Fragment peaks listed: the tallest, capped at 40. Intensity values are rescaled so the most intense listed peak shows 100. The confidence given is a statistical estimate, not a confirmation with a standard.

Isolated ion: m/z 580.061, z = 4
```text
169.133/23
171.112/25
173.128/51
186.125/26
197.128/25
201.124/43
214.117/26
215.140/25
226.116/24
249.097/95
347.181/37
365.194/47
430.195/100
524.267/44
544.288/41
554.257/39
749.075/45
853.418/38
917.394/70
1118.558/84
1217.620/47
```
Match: not identified

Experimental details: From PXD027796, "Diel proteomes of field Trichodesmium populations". Protease: trypsin. The instrument was Q Exactive HF.